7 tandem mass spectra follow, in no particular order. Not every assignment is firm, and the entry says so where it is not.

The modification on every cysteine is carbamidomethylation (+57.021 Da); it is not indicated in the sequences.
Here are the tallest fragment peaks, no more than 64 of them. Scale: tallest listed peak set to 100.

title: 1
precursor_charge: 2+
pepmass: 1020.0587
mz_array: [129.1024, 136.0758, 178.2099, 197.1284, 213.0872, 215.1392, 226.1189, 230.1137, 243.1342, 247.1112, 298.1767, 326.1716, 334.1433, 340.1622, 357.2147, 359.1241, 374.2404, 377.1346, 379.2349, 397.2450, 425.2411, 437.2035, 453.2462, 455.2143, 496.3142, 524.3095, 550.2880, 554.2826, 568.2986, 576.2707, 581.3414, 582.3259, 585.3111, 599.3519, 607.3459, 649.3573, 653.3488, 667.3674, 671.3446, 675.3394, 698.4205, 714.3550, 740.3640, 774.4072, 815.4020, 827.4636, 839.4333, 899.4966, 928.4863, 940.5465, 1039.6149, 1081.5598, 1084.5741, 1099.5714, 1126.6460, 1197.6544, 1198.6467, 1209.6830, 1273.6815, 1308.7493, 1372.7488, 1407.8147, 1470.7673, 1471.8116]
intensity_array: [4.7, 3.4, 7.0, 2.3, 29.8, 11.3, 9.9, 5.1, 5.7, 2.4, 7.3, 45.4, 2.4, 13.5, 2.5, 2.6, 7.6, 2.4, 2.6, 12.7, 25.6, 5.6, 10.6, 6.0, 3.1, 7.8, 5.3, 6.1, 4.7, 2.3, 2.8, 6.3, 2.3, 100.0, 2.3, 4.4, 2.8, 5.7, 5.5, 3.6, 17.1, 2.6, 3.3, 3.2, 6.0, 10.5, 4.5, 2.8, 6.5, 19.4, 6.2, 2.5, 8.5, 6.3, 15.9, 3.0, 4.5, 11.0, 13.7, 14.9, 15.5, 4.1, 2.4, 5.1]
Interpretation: EIPDLVVM(ox)SVLEVPQNIK (prob. 0.99)
Elemental formula: C91H155N21O29S; Error: +0.4 ppm; Explained intensity: 80%
Ion assignments: 129.10: y1-H2O | 197.13: internal VP | 213.09: internal PD | 215.14: a2 | 226.12: internal PQ | 243.13: b2 | 247.11: internal VM(ox) | 326.17: internal IPD | 334.14: internal VM(ox)S | 340.16: internal PQN | 357.21: y3-NH3 | 374.24: y3 | 425.24: internal PDLV | 437.20: b4-H2O | 453.25: internal PQNI | 455.21: b4 | 524.31: internal PDLVV | 550.29: b5-H2O | 568.30: b5 | 582.33: y5-NH3 | 599.35: y5 | 649.36: b6-H2O | 667.37: b6 | 671.34: internal PDLVVM(ox) | 698.42: y6 | 827.46: y7 | 940.55: y8 | 1039.61: y9 | 1081.56: b10-H2O | 1099.57: b10 | 1126.65: y10 | 1209.68: y11-CH4SO | 1273.68: y11 | 1308.75: y12-CH4SO | 1372.75: y12 | 1407.81: y13-CH4SO | 1471.81: y13

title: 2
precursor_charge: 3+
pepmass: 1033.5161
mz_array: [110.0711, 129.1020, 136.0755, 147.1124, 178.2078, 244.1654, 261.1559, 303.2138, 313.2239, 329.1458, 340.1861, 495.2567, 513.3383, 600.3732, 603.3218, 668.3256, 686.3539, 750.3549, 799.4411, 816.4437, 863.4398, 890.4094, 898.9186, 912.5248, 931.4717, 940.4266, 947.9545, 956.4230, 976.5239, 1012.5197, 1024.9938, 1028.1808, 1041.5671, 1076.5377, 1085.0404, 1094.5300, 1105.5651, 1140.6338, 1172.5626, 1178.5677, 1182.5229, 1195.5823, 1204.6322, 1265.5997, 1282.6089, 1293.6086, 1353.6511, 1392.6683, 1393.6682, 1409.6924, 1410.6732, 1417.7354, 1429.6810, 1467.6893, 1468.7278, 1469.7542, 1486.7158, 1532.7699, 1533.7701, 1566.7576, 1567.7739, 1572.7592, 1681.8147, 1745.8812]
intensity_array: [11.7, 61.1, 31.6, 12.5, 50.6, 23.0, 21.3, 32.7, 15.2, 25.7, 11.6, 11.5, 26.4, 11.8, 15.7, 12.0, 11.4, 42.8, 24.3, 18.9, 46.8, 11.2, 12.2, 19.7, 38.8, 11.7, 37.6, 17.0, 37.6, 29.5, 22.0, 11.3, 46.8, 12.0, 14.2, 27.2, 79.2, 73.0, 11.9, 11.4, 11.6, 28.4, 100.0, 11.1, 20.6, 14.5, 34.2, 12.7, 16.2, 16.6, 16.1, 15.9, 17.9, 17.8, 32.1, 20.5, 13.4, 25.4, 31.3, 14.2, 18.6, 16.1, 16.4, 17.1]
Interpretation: KLASLSSEDYTSAGGVDNVVEIINM(ox)ADRK (prob. 0.99)
Elemental formula: C130H216N36O49S; Error: +0.9 ppm; Explained intensity: 71%
Ion assignments: 129.10: y1-H2O | 136.08: Imm-Y | 147.11: y1 | 303.21: y2 | 313.22: b3 | 329.15: internal VDN | 513.34: b5 | 600.37: b6 | 668.33: b13-H2O^2 | 686.35: y6-CH4SO | 750.35: y6 | 799.44: y7-CH4SO | 816.44: b8 | 863.44: y7 | 912.52: y8-CH4SO | 931.47: b9 | 947.95: b19^2 | 976.52: y8 | 1041.57: y9-CH4SO | 1094.53: b10 | 1105.57: y9 | 1140.63: y10-CH4SO | 1195.58: b11 | 1204.63: y10 | 1282.61: b12 | 1293.61: y24^2 | 1353.65: b13 | 1392.67: b14-H2O | 1393.67: y26^2 | 1410.67: b14 | 1417.74: y12 | 1467.69: b15 | 1532.77: y13 | 1533.77: y13 isotope | 1566.76: b16 | 1567.77: b16 isotope | 1745.88: y16

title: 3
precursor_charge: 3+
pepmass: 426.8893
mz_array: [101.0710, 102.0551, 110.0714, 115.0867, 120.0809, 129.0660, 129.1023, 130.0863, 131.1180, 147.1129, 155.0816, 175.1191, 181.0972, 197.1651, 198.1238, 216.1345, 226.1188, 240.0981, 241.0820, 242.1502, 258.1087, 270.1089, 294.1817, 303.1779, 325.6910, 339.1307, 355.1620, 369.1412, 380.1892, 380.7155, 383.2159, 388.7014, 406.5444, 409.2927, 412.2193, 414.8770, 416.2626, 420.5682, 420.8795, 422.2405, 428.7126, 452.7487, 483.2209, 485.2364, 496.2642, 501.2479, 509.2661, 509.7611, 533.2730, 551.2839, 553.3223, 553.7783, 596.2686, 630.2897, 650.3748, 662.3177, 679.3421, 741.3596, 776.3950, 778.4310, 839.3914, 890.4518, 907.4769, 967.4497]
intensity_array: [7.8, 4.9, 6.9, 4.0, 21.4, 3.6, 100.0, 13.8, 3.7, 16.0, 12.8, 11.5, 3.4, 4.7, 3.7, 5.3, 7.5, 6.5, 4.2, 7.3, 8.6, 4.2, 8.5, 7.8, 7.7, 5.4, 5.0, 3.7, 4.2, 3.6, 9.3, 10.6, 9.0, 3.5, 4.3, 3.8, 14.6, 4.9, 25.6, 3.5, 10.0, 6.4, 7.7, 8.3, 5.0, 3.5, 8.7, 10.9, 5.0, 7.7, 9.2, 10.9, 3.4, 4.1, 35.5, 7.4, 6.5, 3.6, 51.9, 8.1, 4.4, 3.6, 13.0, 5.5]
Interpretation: not identified

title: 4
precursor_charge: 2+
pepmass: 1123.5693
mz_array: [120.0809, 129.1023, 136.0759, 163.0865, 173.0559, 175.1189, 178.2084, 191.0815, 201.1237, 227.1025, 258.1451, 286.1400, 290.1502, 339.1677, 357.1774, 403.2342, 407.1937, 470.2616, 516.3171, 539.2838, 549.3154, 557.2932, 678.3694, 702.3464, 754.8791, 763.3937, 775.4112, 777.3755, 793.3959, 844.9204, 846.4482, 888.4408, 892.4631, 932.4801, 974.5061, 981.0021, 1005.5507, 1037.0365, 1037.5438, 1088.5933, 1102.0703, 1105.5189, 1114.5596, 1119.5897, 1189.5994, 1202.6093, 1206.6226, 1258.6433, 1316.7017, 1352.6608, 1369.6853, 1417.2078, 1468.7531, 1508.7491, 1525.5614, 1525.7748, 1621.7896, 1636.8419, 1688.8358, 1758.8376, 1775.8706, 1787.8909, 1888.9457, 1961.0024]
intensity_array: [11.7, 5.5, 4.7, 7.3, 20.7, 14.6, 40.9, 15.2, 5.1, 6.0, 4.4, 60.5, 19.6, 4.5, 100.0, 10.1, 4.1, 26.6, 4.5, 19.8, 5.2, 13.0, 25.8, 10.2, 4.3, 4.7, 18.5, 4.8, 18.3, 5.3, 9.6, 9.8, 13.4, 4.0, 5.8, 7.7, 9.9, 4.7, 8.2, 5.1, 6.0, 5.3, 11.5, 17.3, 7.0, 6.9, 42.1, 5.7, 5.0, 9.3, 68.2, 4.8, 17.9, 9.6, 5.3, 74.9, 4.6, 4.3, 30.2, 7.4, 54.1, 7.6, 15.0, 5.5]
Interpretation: (ac)-ELALSYGVYSNLVDNNFKR isolated at M+2 (prob. 0.99)
Elemental formula: C101H154N26O32; Explained intensity: 50%
Ion assignments: 120.08: Imm-F | 136.08: Imm-Y | 175.12: y1 | 201.12: internal LS | 407.19: internal SYGV | 678.37: y5 | 754.88: y13-NH3^2 | 763.39: y13^2 | 793.40: y6 | 844.92: y14^2 | 888.44: y15^2 | 892.46: y7 | 1005.55: y8 | 1037.04: y18^2 | 1037.54: y18^2 isotope | 1119.59: y9 | 1189.60: y10-NH3 | 1206.62: y10 | 1352.66: b12 | 1369.69: y11 | 1468.75: y12 | 1508.75: y13-NH3 | 1525.77: y13 | 1688.84: y14 | 1758.84: y15-NH3 | 1775.87: y15 | 1888.95: y16

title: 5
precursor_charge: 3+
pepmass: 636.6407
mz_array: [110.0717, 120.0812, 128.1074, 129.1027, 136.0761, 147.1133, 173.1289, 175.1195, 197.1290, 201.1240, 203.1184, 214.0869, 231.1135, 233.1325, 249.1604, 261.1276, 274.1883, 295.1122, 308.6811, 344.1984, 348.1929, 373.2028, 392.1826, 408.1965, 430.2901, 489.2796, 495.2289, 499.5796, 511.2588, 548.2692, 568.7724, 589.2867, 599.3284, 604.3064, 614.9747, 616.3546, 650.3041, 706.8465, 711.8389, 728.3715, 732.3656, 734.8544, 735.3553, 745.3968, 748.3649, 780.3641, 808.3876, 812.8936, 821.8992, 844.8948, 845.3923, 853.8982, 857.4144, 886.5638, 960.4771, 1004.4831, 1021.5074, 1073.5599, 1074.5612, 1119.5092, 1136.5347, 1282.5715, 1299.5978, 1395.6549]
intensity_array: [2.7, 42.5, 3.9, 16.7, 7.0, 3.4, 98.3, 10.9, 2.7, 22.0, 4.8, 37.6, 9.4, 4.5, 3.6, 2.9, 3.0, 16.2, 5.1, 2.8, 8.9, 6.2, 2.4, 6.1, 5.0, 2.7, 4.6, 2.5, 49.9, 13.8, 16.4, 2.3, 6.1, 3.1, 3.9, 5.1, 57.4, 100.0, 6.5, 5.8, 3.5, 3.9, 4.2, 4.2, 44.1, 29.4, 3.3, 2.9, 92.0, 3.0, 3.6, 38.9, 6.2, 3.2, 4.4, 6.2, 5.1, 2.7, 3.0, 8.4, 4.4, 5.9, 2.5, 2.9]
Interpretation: SIFM(ox)LYDFEEGERVR isolated at M+1 (prob. 0.99)
Elemental formula: C85H127N21O27S; Explained intensity: 83%
Ion assignments: 120.08: Imm-F | 136.08: Imm-Y | 173.13: a2 | 175.12: y1 | 201.12: b2 | 233.13: internal M(ox)L-CO | 261.13: internal M(ox)L | 274.19: y2 | 295.11: internal FM(ox) | 308.68: y5^2 | 348.19: b3 | 373.20: y6^2 | 392.18: internal LYD | 408.20: internal IFM(ox) | 430.29: y3 | 495.23: b4 | 511.26: y8^2 | 568.77: y9^2 | 599.33: y5-NH3 | 614.97: precursor-CH4SO^3 | 616.35: y5 | 650.30: y10^2 | 706.85: y11^2 | 728.37: y6-NH3 | 745.40: y6 | 748.36: y12-CH4SO^2 | 780.36: y12^2 | 821.90: y13-CH4SO^2 | 844.89: y13-H2O^2 | 845.39: y13-NH3^2 | 853.90: y13^2 | 857.41: y7-NH3 | 1004.48: y8-NH3 | 1021.51: y8 | 1119.51: y9-NH3 | 1136.53: y9 | 1282.57: y10-NH3 | 1299.60: y10 | 1395.65: y11-NH3

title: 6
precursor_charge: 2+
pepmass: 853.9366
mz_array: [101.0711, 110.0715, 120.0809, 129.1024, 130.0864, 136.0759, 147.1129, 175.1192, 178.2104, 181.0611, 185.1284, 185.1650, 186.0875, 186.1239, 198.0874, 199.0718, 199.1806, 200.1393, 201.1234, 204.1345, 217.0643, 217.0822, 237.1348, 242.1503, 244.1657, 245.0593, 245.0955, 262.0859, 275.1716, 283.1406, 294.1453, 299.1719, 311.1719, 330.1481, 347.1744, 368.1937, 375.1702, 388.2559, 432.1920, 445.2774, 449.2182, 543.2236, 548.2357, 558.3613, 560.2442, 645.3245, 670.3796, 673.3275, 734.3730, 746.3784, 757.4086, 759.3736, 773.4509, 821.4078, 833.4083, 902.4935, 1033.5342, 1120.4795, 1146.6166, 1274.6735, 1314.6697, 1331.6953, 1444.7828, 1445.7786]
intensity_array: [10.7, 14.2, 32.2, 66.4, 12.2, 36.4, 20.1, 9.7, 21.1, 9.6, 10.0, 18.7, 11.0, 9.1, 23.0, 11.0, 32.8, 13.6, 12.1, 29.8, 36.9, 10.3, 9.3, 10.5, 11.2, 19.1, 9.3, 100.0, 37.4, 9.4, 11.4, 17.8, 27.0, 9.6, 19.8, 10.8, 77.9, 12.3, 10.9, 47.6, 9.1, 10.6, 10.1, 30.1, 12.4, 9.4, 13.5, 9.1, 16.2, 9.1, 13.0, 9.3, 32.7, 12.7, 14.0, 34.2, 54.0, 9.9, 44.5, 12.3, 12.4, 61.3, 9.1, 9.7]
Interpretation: M(ox)NIGQLMESQLGLAGK isolated at M+1 (prob. 0.99)
Elemental formula: C71H124N20O24S2; Explained intensity: 69%
Ion assignments: 101.07: Imm-Q | 129.10: y1-H2O | 130.09: y1-NH3 | 147.11: y1 | 185.13: internal LA | 186.09: internal GQ | 186.12: y2-H2O | 198.09: b2-CH4SO | 199.07: internal ES-H2O | 204.13: y2 | 217.08: internal ES | 242.15: internal QL | 245.06: b2-NH3 | 262.09: b2 | 275.17: y3 | 299.17: internal IGQ | 311.17: b3-CH4SO | 347.17: a3 | 368.19: b4-CH4SO | 375.17: b3 | 388.26: y4 | 432.19: b4 | 445.28: y5 | 543.22: b5-NH3 | 558.36: y6 | 560.24: b5 | 673.33: b6 | 773.45: y8 | 902.49: y9 | 1033.53: y10 | 1146.62: y11 | 1274.67: y12 | 1314.67: y13-NH3 | 1331.70: y13 | 1444.78: y14 | 1445.78: y14 isotope

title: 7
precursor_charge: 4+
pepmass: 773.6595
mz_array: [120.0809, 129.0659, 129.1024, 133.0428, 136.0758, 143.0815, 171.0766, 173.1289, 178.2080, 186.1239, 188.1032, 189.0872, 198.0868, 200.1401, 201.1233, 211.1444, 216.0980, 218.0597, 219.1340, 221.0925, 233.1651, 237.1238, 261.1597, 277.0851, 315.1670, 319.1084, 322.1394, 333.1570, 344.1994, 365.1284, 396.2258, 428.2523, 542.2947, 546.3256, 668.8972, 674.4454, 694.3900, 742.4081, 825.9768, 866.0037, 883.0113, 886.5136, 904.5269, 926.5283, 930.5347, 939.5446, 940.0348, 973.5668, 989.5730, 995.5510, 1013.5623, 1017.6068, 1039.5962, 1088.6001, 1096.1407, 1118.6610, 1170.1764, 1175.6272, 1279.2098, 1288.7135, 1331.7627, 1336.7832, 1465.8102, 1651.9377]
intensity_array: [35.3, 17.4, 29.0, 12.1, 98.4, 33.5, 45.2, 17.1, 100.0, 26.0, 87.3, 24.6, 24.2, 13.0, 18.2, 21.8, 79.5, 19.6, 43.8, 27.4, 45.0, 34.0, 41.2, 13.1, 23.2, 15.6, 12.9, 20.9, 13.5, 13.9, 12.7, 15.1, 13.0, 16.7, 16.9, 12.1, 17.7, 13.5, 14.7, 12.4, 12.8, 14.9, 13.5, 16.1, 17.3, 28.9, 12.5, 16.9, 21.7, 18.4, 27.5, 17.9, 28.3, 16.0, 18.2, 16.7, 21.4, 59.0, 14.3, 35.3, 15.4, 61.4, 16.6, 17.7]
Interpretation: unidentified

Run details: The sample was sourced from Borreliella burgdorferi. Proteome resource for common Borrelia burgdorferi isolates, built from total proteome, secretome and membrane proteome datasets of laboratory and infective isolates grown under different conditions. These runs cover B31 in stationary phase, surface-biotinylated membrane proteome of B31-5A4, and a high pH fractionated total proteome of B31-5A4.